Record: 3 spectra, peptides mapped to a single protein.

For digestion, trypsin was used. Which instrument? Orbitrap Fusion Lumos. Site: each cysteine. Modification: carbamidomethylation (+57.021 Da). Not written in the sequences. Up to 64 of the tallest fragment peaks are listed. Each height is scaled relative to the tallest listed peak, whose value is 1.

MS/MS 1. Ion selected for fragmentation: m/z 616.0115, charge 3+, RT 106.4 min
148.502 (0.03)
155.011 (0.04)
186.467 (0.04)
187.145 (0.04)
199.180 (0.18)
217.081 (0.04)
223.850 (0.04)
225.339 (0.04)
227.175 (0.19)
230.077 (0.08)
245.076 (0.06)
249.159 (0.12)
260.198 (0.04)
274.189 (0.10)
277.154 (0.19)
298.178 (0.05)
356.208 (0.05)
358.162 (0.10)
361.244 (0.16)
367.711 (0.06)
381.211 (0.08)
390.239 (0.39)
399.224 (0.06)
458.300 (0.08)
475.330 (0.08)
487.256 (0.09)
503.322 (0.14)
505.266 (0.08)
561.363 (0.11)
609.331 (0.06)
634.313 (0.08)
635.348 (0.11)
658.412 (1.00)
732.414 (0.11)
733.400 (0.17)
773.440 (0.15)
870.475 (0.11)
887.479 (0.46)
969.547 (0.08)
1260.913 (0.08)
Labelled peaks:
mz,ion
260.198,y2 +LK
361.244,y3 +T
561.363,y5 +SI
658.412,y6 +P
773.440,y7 +D
887.479,y8 +N
227.175,b2 +LL
390.239,b3 +Y
503.322,b4 +L
199.180,a2
475.330,a4
217.081,DE-CO internal
230.077,ND internal
245.076,DE internal
249.159,LY-CO internal
277.154,LY internal
298.178,PSI internal
358.162,LDE internal
399.224,PSIT internal
505.266,YLLD internal
Assignment: LLYLLDEVNDPSITLK (very high)

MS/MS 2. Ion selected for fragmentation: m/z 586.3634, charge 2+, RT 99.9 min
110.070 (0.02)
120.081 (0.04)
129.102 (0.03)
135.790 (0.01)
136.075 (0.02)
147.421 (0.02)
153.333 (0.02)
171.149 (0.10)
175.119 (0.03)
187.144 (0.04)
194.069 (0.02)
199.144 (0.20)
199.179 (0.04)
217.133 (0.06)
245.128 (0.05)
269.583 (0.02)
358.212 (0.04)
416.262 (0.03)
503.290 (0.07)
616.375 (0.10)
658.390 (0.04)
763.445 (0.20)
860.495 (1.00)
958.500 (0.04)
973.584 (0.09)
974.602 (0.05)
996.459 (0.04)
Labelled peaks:
mz,ion
175.119,y1 +R
416.262,y3 +QI
503.290,y4 +S
616.375,y5 +L
763.445,y6 +F
860.495,y7 +P
973.584,y8 +L
199.144,b2 +VV
171.149,a2
217.133,PF-CO internal
245.128,PF internal
358.212,LPF internal
120.081,imm F
Assignment: VVLPFLSQIR (very high)

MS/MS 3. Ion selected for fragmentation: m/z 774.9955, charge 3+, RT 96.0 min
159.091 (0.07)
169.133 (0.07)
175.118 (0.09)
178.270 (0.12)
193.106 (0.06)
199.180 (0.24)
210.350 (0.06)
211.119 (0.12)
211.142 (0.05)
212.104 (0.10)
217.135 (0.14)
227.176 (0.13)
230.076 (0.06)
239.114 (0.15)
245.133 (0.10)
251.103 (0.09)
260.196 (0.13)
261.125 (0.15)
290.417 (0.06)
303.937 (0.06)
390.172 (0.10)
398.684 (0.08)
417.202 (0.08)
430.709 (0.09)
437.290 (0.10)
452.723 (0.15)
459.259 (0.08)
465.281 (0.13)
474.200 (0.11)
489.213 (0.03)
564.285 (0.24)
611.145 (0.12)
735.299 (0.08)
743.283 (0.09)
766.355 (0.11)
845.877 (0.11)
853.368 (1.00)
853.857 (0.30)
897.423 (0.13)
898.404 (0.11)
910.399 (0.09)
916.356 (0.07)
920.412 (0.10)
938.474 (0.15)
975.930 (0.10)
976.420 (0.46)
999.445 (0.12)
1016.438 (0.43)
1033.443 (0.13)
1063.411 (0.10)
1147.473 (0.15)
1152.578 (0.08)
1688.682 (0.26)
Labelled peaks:
mz,ion
175.118,y1 +R
564.285,y4 +NQF
766.355,y6 +SD
853.368,y7 +S
1016.438,y8 +Y
1147.473,y9 +M
261.125,b2 +M(ox)L
390.172,b3 +E
916.356,b7
1063.411,b8 +M(ox)
735.299,b6-H2O
Assignment: M(ox)LEFESYM(ox)LMYSSDNQFR (very high)

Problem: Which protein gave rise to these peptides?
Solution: Cytochrome c oxidase subunit 2 (COII, D8WYI2, Lepyronia quadrangularis).

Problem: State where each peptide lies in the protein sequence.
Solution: LLYLLDEVNDPSITLK (82-97), MLEFESYMLMYSSDNQFR (114-131), VVLPFLSQIR (139-148).

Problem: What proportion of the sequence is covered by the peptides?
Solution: The peptides include 44 of the 183 residues of the protein (24%).